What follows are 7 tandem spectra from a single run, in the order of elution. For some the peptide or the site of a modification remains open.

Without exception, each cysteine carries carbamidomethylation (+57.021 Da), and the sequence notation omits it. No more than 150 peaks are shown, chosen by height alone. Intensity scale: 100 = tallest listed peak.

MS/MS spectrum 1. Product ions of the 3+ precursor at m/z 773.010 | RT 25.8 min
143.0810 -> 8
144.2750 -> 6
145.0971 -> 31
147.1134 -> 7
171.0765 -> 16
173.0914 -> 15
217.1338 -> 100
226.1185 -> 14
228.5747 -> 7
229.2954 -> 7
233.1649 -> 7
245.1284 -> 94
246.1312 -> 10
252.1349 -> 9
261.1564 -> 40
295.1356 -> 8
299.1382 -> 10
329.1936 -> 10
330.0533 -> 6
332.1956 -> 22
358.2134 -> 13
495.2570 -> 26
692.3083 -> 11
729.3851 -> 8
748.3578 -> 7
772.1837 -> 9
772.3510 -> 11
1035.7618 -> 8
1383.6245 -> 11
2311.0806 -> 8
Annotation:
147.1134: y1
261.1564: y2
332.1956: y3
495.2570: y4
1383.6245: y12
692.3083: y12^2+
173.0914: b2
252.1349: b3-H2O
145.0971: a2
358.2134: int. PFI
Assignment: ATPFIECN[Deamidated]GGRGTCHYYANK (highly likely)

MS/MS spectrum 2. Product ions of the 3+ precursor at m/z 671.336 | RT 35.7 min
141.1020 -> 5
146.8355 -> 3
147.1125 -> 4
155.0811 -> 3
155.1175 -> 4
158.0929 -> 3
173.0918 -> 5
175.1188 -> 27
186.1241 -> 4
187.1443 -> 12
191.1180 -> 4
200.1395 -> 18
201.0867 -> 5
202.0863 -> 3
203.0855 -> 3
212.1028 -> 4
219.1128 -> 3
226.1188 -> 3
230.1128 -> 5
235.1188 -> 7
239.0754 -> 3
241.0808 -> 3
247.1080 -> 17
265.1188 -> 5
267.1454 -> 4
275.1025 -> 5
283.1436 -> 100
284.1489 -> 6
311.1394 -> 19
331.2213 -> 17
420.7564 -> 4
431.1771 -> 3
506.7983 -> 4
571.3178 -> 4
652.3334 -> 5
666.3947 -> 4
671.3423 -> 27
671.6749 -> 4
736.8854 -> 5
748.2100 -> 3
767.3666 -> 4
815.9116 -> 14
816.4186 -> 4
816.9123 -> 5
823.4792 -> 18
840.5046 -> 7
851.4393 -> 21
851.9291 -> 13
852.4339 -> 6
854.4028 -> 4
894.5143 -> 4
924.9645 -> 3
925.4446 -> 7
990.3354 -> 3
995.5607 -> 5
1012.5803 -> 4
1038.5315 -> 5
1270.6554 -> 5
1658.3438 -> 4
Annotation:
175.1188: y1
854.4028: y6
925.4446: y7
201.0867: b2
158.0929: y1-NH3
173.0918: a2
Assignment: EAADDKSVAKAAQEFFQR selected as M+1 (less likely)

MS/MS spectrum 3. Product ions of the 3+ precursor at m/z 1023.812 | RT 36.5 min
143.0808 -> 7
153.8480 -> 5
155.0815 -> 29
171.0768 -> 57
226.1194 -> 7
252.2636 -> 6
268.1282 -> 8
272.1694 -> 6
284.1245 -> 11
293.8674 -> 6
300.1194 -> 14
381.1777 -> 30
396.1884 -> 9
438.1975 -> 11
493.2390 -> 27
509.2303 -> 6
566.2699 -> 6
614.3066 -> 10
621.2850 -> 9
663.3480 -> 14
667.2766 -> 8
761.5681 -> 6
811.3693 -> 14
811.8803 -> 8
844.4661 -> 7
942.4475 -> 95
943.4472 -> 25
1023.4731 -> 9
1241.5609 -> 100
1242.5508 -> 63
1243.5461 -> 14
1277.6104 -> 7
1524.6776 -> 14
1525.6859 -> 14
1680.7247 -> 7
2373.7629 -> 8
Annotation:
1277.6104: y11
667.2766: b13^2+
Assignment: ASTNNESSNHSFGSLGSLSDKESETPEKK selected as M+2 (less likely) or KFYFGGSPISAQYAN[Deamidated]FTGCISNAYFTR selected as M+1 (less likely) or KFYFGGSPISAQYANFTGCISN[Deamidated]AYFTR selected as M+1 (less likely)

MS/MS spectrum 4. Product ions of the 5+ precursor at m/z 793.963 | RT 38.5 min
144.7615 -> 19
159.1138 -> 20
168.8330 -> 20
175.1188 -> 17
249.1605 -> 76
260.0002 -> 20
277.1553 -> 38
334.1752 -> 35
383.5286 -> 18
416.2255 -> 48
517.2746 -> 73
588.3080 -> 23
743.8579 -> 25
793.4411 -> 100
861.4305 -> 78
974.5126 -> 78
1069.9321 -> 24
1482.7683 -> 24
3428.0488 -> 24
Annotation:
175.1188: y1
416.2255: y4
517.2746: y5
588.3080: y6
861.4305: y8
974.5126: y9
743.8579: y14^2+
277.1553: b2
334.1752: b3
249.1605: a2
Assignment: LYGITTALSQCPQGHNYCSVNN[Deamidated]GGCTHLCLATPGSR (more likely than not) or LYGITTALSQCPQGHN[Deamidated]YCSVNNGGCTHLCLATPGSR (less likely) or LYGITTALSQCPQGHNYCSVN[Deamidated]NGGCTHLCLATPGSR (less likely)

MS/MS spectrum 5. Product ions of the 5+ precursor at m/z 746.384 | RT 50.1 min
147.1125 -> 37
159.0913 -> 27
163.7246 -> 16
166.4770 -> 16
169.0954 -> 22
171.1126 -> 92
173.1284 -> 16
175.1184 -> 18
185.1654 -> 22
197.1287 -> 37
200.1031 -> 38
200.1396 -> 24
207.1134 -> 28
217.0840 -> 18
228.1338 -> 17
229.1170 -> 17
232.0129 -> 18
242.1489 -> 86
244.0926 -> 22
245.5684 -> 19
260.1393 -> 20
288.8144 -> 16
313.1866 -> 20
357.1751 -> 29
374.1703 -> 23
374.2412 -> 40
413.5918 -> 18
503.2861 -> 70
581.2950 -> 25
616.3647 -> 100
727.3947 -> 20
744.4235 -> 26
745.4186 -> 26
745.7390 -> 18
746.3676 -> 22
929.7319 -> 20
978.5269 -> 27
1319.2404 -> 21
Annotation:
147.1125: y1
374.2412: y3
503.2861: y4
616.3647: y5
744.4235: y6
978.5269: y8
171.1126: b2
242.1489: b3
313.1866: b4
727.3947: y6-NH3
200.1031: int. AQ
200.1396: int. NI-CO
228.1338: int. NI
244.0926: int. EN
357.1751: int. IEN
374.1703: int. PEF
Assignment: IGAAQFSDTYHPEFPLGTFIGEKEISFQIENIK selected as M+1 (highly likely)

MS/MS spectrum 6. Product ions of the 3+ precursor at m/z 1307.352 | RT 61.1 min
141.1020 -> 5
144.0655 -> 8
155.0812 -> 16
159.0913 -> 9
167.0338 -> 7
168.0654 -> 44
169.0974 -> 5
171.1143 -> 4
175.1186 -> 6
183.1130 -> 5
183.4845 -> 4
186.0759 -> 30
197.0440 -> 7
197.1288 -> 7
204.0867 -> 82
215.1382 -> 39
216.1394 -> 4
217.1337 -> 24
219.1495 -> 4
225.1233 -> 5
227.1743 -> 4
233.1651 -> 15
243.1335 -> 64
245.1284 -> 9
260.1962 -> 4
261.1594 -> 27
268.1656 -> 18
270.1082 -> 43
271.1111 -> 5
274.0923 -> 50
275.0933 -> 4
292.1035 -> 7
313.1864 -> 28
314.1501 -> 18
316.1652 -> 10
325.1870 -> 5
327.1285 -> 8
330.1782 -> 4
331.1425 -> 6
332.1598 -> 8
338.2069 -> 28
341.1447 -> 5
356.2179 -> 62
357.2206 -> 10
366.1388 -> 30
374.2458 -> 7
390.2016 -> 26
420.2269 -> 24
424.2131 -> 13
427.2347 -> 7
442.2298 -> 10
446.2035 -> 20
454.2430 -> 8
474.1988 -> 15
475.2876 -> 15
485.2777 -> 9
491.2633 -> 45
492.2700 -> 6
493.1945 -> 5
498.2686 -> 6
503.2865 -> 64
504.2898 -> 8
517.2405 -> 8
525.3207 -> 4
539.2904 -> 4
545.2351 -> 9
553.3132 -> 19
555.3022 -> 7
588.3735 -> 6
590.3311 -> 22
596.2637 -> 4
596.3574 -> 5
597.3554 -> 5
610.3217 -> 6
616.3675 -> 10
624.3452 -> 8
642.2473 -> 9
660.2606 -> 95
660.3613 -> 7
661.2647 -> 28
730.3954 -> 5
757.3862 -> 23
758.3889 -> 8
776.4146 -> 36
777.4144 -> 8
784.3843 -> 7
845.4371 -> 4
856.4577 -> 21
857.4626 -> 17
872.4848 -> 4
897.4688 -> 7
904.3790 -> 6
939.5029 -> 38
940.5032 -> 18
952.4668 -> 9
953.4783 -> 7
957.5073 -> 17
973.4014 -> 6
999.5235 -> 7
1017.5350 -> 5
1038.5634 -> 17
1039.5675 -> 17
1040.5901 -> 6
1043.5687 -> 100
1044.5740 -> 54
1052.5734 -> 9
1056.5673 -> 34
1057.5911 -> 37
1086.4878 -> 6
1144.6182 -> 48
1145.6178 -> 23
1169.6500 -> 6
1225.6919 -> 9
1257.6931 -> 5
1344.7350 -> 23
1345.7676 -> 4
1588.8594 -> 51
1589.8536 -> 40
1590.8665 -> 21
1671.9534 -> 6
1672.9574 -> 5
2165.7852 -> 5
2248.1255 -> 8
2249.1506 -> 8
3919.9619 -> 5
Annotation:
260.1962: y2
420.2269: y3
491.2633: y4
590.3311: y5
776.4146: y6
1043.5687: y9
1144.6182: y10
1257.6931: y11
1344.7350: y12
1588.8594: y14
2248.1255: y21
243.1335: b2
356.2179: b3
503.2865: b4
616.3675: b5
1057.5911: b9
1225.6919: b11
1671.9534: b15
999.5235: b19^2+
225.1233: b2-H2O
338.2069: b3-H2O
485.2777: b4-H2O
215.1382: a2
475.2876: a4
588.3735: a5
268.1656: int. PGI
270.1082: int. PGN[Deamidated]
313.1864: int. PSK
314.1501: int. PFS-H2O
316.1652: int. PAF
327.1285: int. PGN[Deamidated]G
331.1425: int. VAC
332.1598: int. PFS
374.2458: int. IIF
442.2298: int. PSKE
454.2430: int. PGIW
474.1988: int. PGN[Deamidated]GF
545.2351: int. PGN[Deamidated]GFA
553.3132: int. PGIWV
610.3217: int. PSKEPA
624.3452: int. PGIWVA
159.0913: immonium W
216.1394: a2 isotope
271.1111: int. PGN[Deamidated] isotope
357.2206: b3 isotope
492.2700: y4 isotope
504.2898: b4 isotope
777.4144: y6 isotope
1044.5740: y9 isotope
1145.6178: y10 isotope
1589.8536: y14 isotope
1590.8665: y14 2nd isotope
1672.9574: b15 isotope
Assignment: EIIFLPSKEPAFVTVPGN[Deamidated]GFADPFSITPGIWVACIK selected as M+1 (highly likely)

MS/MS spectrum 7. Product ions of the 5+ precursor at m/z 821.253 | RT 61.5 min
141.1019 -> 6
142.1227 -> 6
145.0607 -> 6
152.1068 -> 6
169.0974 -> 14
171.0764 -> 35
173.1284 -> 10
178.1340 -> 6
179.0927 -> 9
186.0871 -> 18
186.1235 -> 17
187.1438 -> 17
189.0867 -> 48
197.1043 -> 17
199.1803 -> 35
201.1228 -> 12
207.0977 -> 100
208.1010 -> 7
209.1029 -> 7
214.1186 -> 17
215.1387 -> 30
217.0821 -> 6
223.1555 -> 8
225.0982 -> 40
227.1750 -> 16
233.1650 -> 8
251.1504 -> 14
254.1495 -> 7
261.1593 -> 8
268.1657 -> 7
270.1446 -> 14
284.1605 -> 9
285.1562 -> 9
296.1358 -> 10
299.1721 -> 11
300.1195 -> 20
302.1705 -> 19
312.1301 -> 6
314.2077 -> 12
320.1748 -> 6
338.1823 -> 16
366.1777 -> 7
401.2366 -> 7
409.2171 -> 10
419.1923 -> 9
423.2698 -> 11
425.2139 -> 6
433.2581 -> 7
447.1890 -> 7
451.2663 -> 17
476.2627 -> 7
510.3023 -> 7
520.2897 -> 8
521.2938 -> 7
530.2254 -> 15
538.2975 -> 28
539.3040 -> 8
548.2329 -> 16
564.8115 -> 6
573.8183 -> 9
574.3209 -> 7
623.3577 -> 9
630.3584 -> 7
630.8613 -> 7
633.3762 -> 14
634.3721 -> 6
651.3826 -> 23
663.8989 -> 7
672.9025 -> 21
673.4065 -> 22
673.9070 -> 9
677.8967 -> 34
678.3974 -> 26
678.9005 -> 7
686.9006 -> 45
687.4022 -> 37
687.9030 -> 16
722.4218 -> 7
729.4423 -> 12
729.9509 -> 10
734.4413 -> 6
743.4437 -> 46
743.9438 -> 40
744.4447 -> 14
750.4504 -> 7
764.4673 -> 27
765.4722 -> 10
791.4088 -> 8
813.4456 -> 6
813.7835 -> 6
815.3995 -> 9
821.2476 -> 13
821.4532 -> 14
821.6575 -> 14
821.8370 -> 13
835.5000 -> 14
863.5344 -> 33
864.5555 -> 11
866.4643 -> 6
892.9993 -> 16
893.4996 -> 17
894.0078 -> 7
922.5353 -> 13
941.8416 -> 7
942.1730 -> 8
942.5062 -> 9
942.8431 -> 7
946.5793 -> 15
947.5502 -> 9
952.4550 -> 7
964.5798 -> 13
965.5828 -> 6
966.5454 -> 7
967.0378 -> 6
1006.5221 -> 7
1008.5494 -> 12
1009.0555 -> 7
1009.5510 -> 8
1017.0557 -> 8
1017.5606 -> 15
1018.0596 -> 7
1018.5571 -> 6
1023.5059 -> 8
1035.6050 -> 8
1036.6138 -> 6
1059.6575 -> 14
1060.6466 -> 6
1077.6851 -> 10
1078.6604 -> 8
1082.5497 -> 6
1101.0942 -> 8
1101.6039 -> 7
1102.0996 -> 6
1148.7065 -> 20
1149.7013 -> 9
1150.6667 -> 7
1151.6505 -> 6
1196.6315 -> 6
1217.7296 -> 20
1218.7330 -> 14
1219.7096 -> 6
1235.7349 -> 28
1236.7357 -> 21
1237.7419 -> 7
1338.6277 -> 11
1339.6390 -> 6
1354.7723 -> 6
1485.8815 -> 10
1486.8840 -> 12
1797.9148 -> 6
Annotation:
207.0977: y2
227.1750: b2
314.2077: b3
451.2663: b4
538.2975: b5
651.3826: b6
764.4673: b7
863.5344: b8
964.5798: b9
1148.7065: b11
1235.7349: b12
686.9006: b13^2+
1485.8815: b14
743.4437: b14^2+
892.9993: b17^2+
1017.0557: b19^2+
1101.0942: b21^2+
941.8416: b27^3+
189.0867: y2-H2O
302.1705: y3-H2O
401.2366: y4-H2O
433.2581: b4-H2O
633.3762: b6-H2O
423.2698: b8-H2O^2+
946.5793: b9-H2O
1059.6575: b10-H2O
1217.7296: b12-H2O
1354.7723: b13-H2O
677.8967: b13-H2O^2+
734.4413: b14-H2O^2+
199.1803: a2
510.3023: a5
821.2476: precursor^5+
141.1019: int. PA-CO
169.0974: int. PA
173.1284: int. LS-CO
186.0871: int. AN
186.1235: int. NV-CO
187.1438: int. TL-CO
197.1043: int. SH-CO
201.1228: int. LS
209.1029: int. HA
214.1186: int. NV
215.1387: int. TL
223.1555: int. HL-CO
225.0982: int. SH
233.1650: int. FL-CO
251.1504: int. HL
261.1593: int. FL
268.1657: int. PAV
270.1446: int. TPA
285.1562: int. ANV
296.1358: int. ASH
299.1721: int. LAN
300.1195: int. PSD
312.1301: int. SHS
338.1823: int. LSH
409.2171: int. LASH
425.2139: int. LSHS
447.1890: int. PSDF
476.2627: int. PAVHA
548.2329: int. PSDFT
208.1010: y2 isotope
539.3040: b5 isotope
678.3974: b13-H2O^2+ isotope
678.9005: b13-H2O^2+ 2nd isotope
687.4022: b13^2+ isotope
687.9030: b13^2+ 2nd isotope
743.9438: b14^2+ isotope
744.4447: b14^2+ 2nd isotope
765.4722: b7 isotope
821.4532: precursor^5+ isotope
821.6575: precursor^5+ 2nd isotope
893.4996: b17^2+ isotope
894.0078: b17^2+ 2nd isotope
942.1730: b27^3+ isotope
942.5062: b27^3+ 2nd isotope
942.8431: b27^3+ 3rd isotope
965.5828: b9 isotope
1017.5606: b19^2+ isotope
1018.0596: b19^2+ 2nd isotope
1018.5571: b19^2+ 3rd isotope
1101.6039: b21^2+ isotope
1102.0996: b21^2+ 2nd isotope
1149.7013: b11 isotope
1218.7330: b12-H2O isotope
1236.7357: b12 isotope
1237.7419: b12 2nd isotope
1486.8840: b14 isotope
Assignment: LLSHSLLVTLASHLPSDFTPAVHASLDKFLANVSTVLTS (almost certain)

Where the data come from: The biological source of the sample is Homo sapiens. Conditions of this sample: clinical group: healthy. The proteins had been digested by trypsin. The peptide ions were fragmented by HCD; the mass spectrometer was Q Exactive.